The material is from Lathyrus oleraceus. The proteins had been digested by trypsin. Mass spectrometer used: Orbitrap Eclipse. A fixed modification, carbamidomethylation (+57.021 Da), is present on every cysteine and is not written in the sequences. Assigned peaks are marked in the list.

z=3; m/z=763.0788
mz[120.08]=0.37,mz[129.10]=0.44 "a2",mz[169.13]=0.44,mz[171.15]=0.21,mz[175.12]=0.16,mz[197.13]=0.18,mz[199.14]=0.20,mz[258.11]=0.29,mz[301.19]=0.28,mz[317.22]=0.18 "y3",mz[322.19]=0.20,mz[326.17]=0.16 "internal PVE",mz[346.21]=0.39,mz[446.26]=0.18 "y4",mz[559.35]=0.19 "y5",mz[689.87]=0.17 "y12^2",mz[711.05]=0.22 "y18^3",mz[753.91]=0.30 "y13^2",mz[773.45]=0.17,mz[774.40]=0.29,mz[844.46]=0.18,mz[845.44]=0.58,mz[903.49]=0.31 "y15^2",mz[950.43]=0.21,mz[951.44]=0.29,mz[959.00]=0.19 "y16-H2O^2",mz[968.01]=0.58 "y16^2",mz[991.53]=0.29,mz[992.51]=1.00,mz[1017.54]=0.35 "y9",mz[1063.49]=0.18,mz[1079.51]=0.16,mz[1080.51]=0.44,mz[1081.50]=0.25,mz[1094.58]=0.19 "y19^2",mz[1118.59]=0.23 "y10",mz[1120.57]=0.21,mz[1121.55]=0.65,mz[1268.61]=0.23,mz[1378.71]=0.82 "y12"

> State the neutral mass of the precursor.
The m/z less the proton mass (1.00728), all multiplied by 3, is 2286.215 Da.

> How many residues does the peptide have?
It has 20 residues.

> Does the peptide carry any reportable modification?
No, none.

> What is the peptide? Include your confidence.
VGPVEWLKPYTDETIIELGK - secure, 99%